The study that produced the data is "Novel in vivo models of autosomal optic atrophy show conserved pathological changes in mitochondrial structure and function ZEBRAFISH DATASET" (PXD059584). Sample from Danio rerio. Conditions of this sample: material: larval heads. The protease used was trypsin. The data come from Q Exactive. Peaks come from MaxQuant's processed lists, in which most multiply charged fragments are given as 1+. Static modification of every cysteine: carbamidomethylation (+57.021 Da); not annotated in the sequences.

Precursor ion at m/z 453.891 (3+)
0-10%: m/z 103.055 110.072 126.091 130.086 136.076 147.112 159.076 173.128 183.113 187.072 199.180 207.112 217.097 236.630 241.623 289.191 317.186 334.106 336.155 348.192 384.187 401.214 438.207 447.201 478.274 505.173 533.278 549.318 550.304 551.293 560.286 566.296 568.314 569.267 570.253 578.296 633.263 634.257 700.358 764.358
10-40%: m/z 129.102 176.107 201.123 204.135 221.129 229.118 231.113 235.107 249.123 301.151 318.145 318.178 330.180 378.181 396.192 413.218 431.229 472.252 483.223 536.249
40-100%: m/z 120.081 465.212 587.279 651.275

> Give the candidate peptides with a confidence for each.
FTFSLLDAM(+15.99)NGK - confident, 99%

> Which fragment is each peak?
y1 at 147.112; y2 at 204.135; y3 at 318.178; y4 at 465.212; y5 at 536.249; y6 at 651.275; y7 at 764.358; b2 at 249.123; b3 at 396.192; b4 at 483.223; y1-H2O at 129.102; y1-NH3 at 130.086; y3-NH3 at 301.151; y4-CH4SO at 401.214; y4-H2O at 447.201; y5-CH4SO at 472.252; y6-CH4SO at 587.279; y6-H2O at 633.263; y7-CH4SO at 700.358; b2-H2O at 231.113; b3-H2O at 378.181; b5-H2O at 578.296; a2 at 221.129; int DA-CO at 159.076; int SL-CO at 173.128; int SL-H2O at 183.113; int DA at 187.072; int SL at 201.123; int FS-CO at 207.112; int FS-H2O at 217.097; int LD at 229.118; int FS at 235.107; int TFS-H2O at 318.145; int FSL-H2O at 330.180; int DAM(+15.99) at 334.106; int TFS at 336.155; int FSL at 348.192; imm. F at 120.081

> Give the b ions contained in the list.
b2, b3 and b4.